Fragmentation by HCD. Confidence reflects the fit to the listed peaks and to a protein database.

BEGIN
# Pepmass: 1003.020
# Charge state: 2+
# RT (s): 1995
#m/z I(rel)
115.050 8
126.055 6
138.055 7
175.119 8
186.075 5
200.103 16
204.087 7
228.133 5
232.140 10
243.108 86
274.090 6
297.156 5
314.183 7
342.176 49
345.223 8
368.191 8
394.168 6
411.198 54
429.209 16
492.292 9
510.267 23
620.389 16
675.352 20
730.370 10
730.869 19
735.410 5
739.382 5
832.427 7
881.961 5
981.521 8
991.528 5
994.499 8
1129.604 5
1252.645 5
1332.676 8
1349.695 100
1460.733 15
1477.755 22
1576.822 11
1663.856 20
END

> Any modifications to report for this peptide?
Yes. To be listed: carbamylation on the N-terminus.

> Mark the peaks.
1349.695	y11
243.108	b2
411.198	b4-H2O
342.176	b3
510.267	b5-H2O
1477.755	y12
675.352	y11 2+
1663.856	y14
730.869	y12-NH3 2+
620.389	y5
429.209	b4
1460.733	y12-NH3
1576.822	y13
232.140	y2
730.370	y12-H2O 2+
492.292	y4
1332.676	y11-NH3
115.050	b1
994.499	precursor-NH3 2+
345.223	y3
175.119	y1
832.427	y14 2+
314.183	a3
228.133	int(QV)
881.961	y15 2+
991.528	y8
735.410	y6
739.382	y12 2+
1252.645	y10

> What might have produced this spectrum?
(carb)-AQVSVQPNFQQDKFLGR, 0.99

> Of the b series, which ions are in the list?
b1, b2, b3 and b4.

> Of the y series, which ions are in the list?
y1, y2, y3, y4, y5, y6, y8, y10, y11, y12, y13, y14 and y15.

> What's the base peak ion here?
You are looking at y11 at m/z 1349.695, which corresponds to the last 11 residues (PNFQQDKFLGR), charge 1+.